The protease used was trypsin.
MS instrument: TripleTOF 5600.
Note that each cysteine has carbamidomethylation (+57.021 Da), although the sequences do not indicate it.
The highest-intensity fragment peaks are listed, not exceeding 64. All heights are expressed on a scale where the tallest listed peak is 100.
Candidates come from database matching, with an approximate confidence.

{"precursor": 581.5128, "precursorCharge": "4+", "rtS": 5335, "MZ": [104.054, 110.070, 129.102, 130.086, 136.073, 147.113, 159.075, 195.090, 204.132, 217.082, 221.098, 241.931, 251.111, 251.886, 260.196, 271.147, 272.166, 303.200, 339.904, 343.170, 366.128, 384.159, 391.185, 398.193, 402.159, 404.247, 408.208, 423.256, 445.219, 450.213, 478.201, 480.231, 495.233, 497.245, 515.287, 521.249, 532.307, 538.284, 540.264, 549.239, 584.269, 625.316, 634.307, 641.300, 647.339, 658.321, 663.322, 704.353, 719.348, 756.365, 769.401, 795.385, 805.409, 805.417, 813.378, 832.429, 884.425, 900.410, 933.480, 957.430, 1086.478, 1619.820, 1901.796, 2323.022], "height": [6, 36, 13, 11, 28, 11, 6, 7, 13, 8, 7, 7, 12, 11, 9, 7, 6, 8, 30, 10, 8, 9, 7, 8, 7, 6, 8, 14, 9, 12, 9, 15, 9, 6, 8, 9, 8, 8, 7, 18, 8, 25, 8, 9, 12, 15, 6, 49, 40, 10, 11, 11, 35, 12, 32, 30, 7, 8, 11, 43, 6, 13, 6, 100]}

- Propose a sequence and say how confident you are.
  {"HGGRPESGKDESEGSGMSDYLK": "99%"}

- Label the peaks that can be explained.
  104.054	imm. M
110.070	imm. H
129.102	y1-H2O
130.086	y1-NH3
136.073	imm. Y
147.113	y1
195.090	b2
260.196	y2
366.128	int(SDY)
391.185	b4-NH3
398.193	y7-H2O(2+)
408.208	b4
423.256	y3
445.219	b9-NH3(2+)
538.284	y4
625.316	y5
634.307	b6
756.365	y6
813.378	y7
900.410	y8
957.430	y9
1086.478	y10
2323.022	p

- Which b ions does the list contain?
  b2, b4 and b6.

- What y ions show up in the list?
  y1, y2, y3, y4, y5, y6, y7, y8, y9 and y10.

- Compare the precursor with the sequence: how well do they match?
  The m/z should be 581.5118 in theory, so the error is +1.7 ppm.